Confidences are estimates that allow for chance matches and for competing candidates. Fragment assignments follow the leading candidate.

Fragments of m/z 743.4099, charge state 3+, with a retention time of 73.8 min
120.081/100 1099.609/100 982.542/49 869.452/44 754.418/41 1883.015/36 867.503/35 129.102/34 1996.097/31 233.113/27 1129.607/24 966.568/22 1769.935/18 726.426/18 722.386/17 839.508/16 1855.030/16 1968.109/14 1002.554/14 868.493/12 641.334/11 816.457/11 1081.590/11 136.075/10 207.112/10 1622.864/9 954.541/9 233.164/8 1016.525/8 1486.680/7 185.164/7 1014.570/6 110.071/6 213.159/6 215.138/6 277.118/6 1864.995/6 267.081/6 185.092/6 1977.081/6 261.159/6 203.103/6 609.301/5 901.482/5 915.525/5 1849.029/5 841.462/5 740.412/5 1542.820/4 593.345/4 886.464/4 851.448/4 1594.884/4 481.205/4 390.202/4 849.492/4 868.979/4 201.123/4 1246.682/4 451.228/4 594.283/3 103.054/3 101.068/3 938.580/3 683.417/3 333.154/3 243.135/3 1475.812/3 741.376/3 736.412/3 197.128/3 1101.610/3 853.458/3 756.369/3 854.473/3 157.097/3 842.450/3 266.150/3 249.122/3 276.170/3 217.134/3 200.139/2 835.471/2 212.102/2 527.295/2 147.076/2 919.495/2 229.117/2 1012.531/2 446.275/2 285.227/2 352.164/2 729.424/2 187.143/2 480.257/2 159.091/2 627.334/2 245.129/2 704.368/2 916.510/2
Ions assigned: imm(F) 120.081, internal-PS-CO 157.097, internal-PS 185.092, internal-LV-CO 185.164, internal-LV 213.159, internal-EL-CO 215.138, internal-FP-CO 217.134, y2 233.113, a2 233.164, internal-EL 243.135, internal-FP 245.129, internal-FE-CO 249.122, b2 261.159, internal-FK 276.170, internal-FE 277.118, internal-GFF 352.164, internal-FEL 390.202, b4 446.275, internal-FKGF 480.257, internal-GFFE 481.205, internal-PSVSR 527.295, b5 593.345, internal-PSVSRN 641.334, y6 729.424, b6 740.412, y7 816.457, a7 841.462, b7-H2O 851.448, b7 869.452, y8 915.525, a8 954.541, b8 982.542, y9 1002.554, y10-H2O 1081.590, y10 1099.609, a9 1101.610, b9 1129.607, y11 1246.682, b15 1769.935, a16 1855.030, b16-H2O 1864.995, b16 1883.015, a17 1968.109, b17 1996.097
Putative IDs:
1. LFKGFFELFPSVSRNLLVD, 99%
Modifications: none
Chemical formula: C108H162N24O27
Monoisotopic mass: 2227.2041 Da
Error: +1.7 ppm
Explained intensity: 62%
Cleavages seen: 14 of 18

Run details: The analysed material came from Mus musculus. The study asks whether raised plasma GLP-1 and PYY after bariatric surgery come from changes in gut hormone production. Peptides were profiled in stomach, intestinal regions and pancreas of mice after vertical sleeve gastrectomy or sham surgery. Experimental condition: extract: 80% acetonitrile supernatant, HLB solid phase extraction, reduced and alkylated peptides. There was no protease digestion in this experiment. What were the spectra measured on? Q Exactive.